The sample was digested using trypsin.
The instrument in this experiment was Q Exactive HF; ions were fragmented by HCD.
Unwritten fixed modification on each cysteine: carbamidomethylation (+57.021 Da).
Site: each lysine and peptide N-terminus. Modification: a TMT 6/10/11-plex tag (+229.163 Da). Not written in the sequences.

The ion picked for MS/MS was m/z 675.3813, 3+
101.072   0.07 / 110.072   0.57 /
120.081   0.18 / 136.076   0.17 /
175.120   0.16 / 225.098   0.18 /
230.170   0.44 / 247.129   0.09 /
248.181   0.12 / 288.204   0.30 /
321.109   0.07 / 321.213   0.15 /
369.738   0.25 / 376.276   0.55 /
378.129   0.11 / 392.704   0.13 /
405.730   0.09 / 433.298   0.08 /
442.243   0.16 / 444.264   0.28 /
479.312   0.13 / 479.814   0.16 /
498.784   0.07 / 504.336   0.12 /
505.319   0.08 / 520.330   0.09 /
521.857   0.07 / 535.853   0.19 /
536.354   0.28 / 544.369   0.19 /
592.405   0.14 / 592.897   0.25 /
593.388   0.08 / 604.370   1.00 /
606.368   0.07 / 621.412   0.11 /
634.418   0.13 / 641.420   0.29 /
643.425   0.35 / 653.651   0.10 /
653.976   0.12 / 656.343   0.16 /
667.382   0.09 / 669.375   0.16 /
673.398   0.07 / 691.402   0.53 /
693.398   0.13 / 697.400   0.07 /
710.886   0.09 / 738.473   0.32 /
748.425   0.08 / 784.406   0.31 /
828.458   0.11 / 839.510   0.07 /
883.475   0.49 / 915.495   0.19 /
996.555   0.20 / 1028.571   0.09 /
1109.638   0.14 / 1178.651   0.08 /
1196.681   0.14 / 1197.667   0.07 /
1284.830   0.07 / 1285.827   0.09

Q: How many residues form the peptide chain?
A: Number of residues: 14.

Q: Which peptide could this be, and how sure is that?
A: VDPDQVILSHSPMK
P(correct): 0.99
Close rivals: none in contention

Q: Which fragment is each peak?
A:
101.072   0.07 imm Q / 110.072   0.57 imm H /
120.081   0.18 ? / 136.076   0.17 ? /
175.120   0.16 ? / 225.098   0.18 int(SH) /
230.170   0.44 tag ion / 247.129   0.09 ? /
248.181   0.12 ? / 288.204   0.30 ? /
321.109   0.07 ? / 321.213   0.15 ? /
369.738   0.25 ? / 376.276   0.55 y1 /
378.129   0.11 ? / 392.704   0.13 ? /
405.730   0.09 y5-H2O²⁺ / 433.298   0.08 ? /
442.243   0.16 ? / 444.264   0.28 b2 /
479.312   0.13 ? / 479.814   0.16 ? /
498.784   0.07 ? / 504.336   0.12 ? /
505.319   0.08 ? / 520.330   0.09 ? /
521.857   0.07 ? / 535.853   0.19 ? /
536.354   0.28 ? / 544.369   0.19 ? /
592.405   0.14 ? / 592.897   0.25 ? /
593.388   0.08 ? / 604.370   1.00 y3 /
606.368   0.07 ? / 621.412   0.11 ? /
634.418   0.13 ? / 641.420   0.29 ? /
643.425   0.35 ? / 653.651   0.10 ? /
653.976   0.12 ? / 656.343   0.16 b4 /
667.382   0.09 ? / 669.375   0.16 precursor-H2O³⁺ /
673.398   0.07 y4-H2O / 691.402   0.53 y4 /
693.398   0.13 ? / 697.400   0.07 ? /
710.886   0.09 b11²⁺ / 738.473   0.32 ? /
748.425   0.08 ? / 784.406   0.31 b5 /
828.458   0.11 y5 / 839.510   0.07 ? /
883.475   0.49 b6 / 915.495   0.19 y6 /
996.555   0.20 b7 / 1028.571   0.09 y7 /
1109.638   0.14 b8 / 1178.651   0.08 b9-H2O /
1196.681   0.14 b9 / 1197.667   0.07 ? /
1284.830   0.07 ? / 1285.827   0.09 ?
Likely interfering peptide: GKLEAIITPPPAK [z=3] - 544.369 -> y3; 641.420 -> y4; 738.473 -> y5; 1284.830 -> b8